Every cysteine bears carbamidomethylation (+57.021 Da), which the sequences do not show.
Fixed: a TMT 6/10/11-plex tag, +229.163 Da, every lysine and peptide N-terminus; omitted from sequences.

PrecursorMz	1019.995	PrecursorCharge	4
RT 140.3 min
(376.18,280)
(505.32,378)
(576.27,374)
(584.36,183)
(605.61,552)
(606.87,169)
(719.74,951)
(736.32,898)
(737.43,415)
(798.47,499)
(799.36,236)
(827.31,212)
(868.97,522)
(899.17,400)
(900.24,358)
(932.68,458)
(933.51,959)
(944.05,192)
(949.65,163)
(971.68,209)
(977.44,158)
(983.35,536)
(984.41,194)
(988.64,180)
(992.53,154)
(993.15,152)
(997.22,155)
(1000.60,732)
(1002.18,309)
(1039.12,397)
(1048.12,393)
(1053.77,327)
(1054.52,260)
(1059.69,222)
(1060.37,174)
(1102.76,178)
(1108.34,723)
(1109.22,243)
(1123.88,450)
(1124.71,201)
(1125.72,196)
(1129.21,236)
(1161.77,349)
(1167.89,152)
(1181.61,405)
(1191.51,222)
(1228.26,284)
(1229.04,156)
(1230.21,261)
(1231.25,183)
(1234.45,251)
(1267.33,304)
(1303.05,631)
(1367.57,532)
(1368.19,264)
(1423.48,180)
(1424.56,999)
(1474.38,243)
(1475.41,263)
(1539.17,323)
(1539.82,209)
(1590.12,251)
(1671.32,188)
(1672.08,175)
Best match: AALVPNEERPMGTGPDPDGLDGN(deam)AELTETYCAEK
How sure: low
Runners-up: AALVPN(deam)EERPMGTGPDPDGLDGNAELTETYCAEK [very low]
Positional isomers that this scan does not fully resolve.
Protein's organism: Homo sapiens; Precursor neutral mass: 4075.951 Da
What each peak is (first sequence): 376.18 (y1) | 505.32 (y2) | 576.27 (y3) | 584.36 (b4) | 605.61 (b9(2+)) | 719.74 (b11(2+)) | 736.32 (y4) | 737.43 (y4+i) | 798.47 (b13(2+)) | 827.31 (b14(2+)) | 899.17 (y5) | 1000.60 (y6) | 1039.12 (b18(2+)) | 1053.77 (b8) | 1123.88 (b20(2+)) | 1181.61 (b21(2+)) | 1191.51 (b9-18) | 1267.33 (b23(2+)) | 1303.05 (b24(2+)) | 1367.57 (b25(2+)) | 1424.56 (b26(2+)) | 1539.17 (b28(2+)) | 1590.12 (b29(2+)) | 1671.32 (b30(2+))

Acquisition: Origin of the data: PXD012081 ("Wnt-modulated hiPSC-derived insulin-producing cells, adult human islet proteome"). Sample source (organism): Homo sapiens. Sample conditions: run type: fraction series; material: hiPSC-derived pancreatic endocrine cells and adult pancreatic islets (mixed in TMT pool); extract: basic pH reversed-phase peptide fraction. Peptides were produced with trypsin as the protease. Data were collected with CID fragmentation on Orbitrap Fusion. Expect fragment mass errors of up to 0.5 m/z.